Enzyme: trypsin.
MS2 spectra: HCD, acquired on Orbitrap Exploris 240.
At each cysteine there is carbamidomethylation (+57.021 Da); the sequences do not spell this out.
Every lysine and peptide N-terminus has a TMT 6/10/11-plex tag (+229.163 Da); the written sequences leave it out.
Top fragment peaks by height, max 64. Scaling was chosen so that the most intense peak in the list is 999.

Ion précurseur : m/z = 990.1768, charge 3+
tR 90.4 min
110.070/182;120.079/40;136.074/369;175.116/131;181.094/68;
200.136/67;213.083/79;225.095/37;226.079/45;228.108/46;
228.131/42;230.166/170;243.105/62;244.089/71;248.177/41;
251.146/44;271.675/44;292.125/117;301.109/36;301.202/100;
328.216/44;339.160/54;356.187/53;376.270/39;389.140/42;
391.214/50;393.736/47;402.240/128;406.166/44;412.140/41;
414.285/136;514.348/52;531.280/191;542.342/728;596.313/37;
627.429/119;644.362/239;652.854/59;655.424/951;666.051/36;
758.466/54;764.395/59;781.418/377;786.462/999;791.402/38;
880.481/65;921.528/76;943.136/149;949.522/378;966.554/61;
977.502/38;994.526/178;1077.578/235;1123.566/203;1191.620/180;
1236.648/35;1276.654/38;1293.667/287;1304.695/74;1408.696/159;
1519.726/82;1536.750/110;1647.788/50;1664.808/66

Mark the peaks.
y1	175.12
y3	402.24
y4	531.28
y5	644.36
y6	781.42
y6 2+	391.21
y7	880.48
y8	994.53
y9	1123.57
y10	1236.65
y11	1293.67
y12	1408.70
y13	1536.75
y14	1664.81
b1	301.20
b2	414.29
b3	542.34
b4	655.42
b5	786.46
b6	949.52
b7	1077.58
b8	1191.62
b9	1304.70
y6-NH3	764.40
y8-NH3	977.50
y11-NH3	1276.65
y13-NH3	1519.73
y14-NH3	1647.79
a3	514.35
a4	627.43
a5	758.47
a6	921.53
int NL-CO	200.14
int NL	228.13
int QN	243.11
int QD	244.09
int HL	251.15
int YQ	292.13
int QDG	301.11
int QNL	356.19
int YQN	406.17
imm. H	110.07
imm. Y	136.07
intact tag	230.17

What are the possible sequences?
AIQIMYQNLQQDGLENVHLEQVR - 0.99

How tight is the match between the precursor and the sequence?
Taking 990.1886 as the calculated m/z, the error equals -11.9 ppm.